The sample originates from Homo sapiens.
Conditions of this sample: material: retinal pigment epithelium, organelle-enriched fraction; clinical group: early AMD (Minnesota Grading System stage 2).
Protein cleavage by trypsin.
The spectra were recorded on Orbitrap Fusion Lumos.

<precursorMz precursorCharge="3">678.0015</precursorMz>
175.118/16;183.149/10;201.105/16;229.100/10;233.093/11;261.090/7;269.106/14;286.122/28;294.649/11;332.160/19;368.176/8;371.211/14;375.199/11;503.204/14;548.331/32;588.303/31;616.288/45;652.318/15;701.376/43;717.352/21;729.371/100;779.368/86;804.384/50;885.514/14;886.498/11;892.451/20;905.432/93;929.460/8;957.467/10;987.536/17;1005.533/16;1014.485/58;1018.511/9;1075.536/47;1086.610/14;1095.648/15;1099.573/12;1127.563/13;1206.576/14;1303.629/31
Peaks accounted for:
729.371,b6
905.432,y8
1014.485,b9
804.384,y7
1075.536,y10
616.288,b5
701.376,a6
1303.629,y12
286.122,internal-PMG
717.352,y6
201.105,internal-PM-CO
175.118,y1
652.318,y12(2+)
1206.576,y11
503.204,b4
1127.563,b10
1099.573,a10
375.199,y3
229.100,internal-PM
957.467,b8
1018.511,y9
Best candidate: ARDC(cam)LIPMGITSENVAER (prob. 99%)
Mods: carbamidomethylation on C4
Calculated mass: 2030.9877 Da
Bonds covered: 11 of 17
From protein: 3-ketoacyl-CoA thiolase, peroxisomal (ACAA1, P09110)
Species: Homo sapiens
Order not shown by the fragments: A1-C4, E13-V15, A16-E17